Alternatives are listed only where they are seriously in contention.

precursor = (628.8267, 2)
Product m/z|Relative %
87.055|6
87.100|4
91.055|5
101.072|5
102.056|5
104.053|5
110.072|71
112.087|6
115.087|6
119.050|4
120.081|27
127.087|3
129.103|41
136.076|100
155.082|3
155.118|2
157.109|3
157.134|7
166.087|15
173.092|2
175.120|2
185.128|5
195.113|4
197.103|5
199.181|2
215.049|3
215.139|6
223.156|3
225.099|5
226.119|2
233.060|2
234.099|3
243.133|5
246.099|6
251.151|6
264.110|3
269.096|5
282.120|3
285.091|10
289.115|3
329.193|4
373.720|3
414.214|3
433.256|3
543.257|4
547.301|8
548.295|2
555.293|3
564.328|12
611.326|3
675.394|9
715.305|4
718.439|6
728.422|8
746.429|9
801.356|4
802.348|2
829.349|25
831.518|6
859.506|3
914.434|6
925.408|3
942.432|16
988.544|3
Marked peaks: y1 at 166.09; y2 at 269.10; b3 at 433.26; b4 at 547.30; b5 at 675.39; b6 at 746.43; b6++ at 373.72; b7 at 859.51; b8 at 988.54; b5-H2O++ at 329.19; b6-H2O at 728.42; a6 at 718.44; a7 at 831.52; immonium N at 87.06; immonium E at 102.06; immonium R-NH3 at 112.09; immonium F at 120.08; immonium Y at 136.08
Possible identities:
- RYINKALECF (99%)
Modifications: none | Calculated monoisotopic mass: 1255.6383 Da | Error: +0.4 ppm | Protein's organism: Homo sapiens | Neutral mass: 1255.639 Da

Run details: The sample derives from Homo sapiens. Immunopeptidomics study profiling the HLA class I ligandome (peptides presented by HLA class I) of the colorectal cancer cell line HCT15 carrying beta-2-microglobulin (HCT15/b2m). HLA class I complexes were immunoprecipitated with the W6/32 antibody and the eluted peptides analysed by LC-MS/MS; a single run is deposited. Protease treatment was omitted before the peptides were measured. Data were collected on Q Exactive.